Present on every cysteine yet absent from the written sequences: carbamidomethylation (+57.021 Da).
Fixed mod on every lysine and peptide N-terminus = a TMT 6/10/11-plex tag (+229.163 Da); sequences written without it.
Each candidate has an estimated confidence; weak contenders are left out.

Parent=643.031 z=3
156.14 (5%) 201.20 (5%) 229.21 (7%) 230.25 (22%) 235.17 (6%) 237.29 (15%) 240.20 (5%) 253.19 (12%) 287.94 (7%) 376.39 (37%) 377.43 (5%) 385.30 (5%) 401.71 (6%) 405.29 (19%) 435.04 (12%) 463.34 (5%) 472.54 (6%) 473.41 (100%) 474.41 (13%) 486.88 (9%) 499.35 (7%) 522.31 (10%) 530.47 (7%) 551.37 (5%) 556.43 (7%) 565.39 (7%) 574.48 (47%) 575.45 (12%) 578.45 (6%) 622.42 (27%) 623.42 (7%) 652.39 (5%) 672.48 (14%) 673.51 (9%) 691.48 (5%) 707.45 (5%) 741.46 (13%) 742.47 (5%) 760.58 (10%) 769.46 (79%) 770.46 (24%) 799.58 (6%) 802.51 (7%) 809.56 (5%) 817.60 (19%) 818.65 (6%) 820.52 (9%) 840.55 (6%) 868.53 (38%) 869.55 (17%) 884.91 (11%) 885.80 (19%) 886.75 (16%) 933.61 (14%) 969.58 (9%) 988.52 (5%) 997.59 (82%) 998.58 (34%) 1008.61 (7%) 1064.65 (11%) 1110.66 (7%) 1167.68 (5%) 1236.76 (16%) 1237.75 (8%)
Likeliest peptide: MGFGFVEIGSVTPK (firm)
Cleavages seen: 11 of 13; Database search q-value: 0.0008; Protein: Dihydroorotate dehydrogenase (quinone), mitochondrial (DHODH, Q02127); Protein positions: 110-123; Organism: Homo sapiens; Measured neutral mass: 1926.071 Da; Order not fixed by the main ion series: M1-F3
Assigned peaks: 237.29 -> y2++, 287.94 -> y3++, 376.39 -> y1, 377.43 -> y1 isotope, 435.04 -> b6++, 473.41 -> y2, 474.41 -> y2 isotope, 499.35 -> b7++, 530.47 -> y8++, 565.39 -> b3, 574.48 -> y3, 575.45 -> y3 isotope, 622.42 -> b4, 623.42 -> b4 isotope, 673.51 -> y4, 741.46 -> a5, 760.58 -> y5, 769.46 -> b5, 770.46 -> b5 isotope, 799.58 -> y6-H2O, 817.60 -> y6, 818.65 -> y6 isotope, 840.55 -> a6, 868.53 -> b6, 869.55 -> b6 isotope, 997.59 -> b7, 998.58 -> b7 isotope, 1110.66 -> b8, 1167.68 -> b9, 1236.76 -> b10-H2O, 1237.75 -> b10-H2O isotope

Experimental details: The origin of the sample is Homo sapiens. The proteins had been digested by trypsin. Fragmentation was carried out by HCD, with Orbitrap Fusion as the instrument. Fragments were measured at unit resolution, so match them within 0.5 m/z.